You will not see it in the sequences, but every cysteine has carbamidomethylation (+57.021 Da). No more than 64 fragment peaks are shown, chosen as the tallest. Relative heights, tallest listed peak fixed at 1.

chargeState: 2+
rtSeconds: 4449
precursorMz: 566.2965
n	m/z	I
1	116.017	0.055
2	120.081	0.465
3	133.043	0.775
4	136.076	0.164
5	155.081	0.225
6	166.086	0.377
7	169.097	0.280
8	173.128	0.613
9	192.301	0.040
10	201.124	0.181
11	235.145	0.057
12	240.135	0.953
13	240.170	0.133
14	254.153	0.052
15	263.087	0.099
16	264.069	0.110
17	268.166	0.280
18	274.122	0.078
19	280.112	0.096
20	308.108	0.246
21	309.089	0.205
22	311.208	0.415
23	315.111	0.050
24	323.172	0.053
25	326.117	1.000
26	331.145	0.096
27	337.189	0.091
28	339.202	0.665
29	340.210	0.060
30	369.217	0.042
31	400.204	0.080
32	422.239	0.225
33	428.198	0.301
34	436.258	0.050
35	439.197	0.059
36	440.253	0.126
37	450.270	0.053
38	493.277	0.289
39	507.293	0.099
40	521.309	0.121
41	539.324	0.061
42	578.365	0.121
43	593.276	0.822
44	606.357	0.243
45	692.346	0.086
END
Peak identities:
m/z 120.081: imm(F)
m/z 133.043: imm(C(cam))
m/z 166.086: y1
m/z 173.128: a2
m/z 201.124: b2
m/z 240.135: internal PAA
m/z 254.153: internal VPG
m/z 268.166: internal VPA
m/z 308.108: y2-H2O
m/z 326.117: y2
m/z 331.145: internal GIC
m/z 339.202: internal VPAA
m/z 369.217: b4
m/z 422.239: b5-H2O
m/z 428.198: internal PGIC
m/z 436.258: internal PAAVP
m/z 439.197: y3
m/z 440.253: b5
m/z 493.277: internal PAAVPG
m/z 521.309: b6-H2O
m/z 539.324: b6
m/z 593.276: y5
m/z 692.346: y6
Sequence: TVPAAVPGICF
Chance of being right: 0.99
Modified residues: only the fixed ones
Monoisotopic mass: 1130.5794 Da
Mass error: -0.9 ppm
Matched intensity: 74%
Bond coverage: 7 of 10
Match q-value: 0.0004
Protein match: Fructose-bisphosphate aldolase B (ALDOB, P05062)
Protein positions: 260-270
Organism: Homo sapiens
Termini: one end was not made by the enzyme

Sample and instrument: The sample under study is from Homo sapiens. Conditions of this sample: material: laser-microdissected kidney biopsy tissue (FFPE); clinical group: idiopathic nephrotic syndrome. The protease here was trypsin. Instrument used: Orbitrap Exploris 480. Fragmentation used: HCD.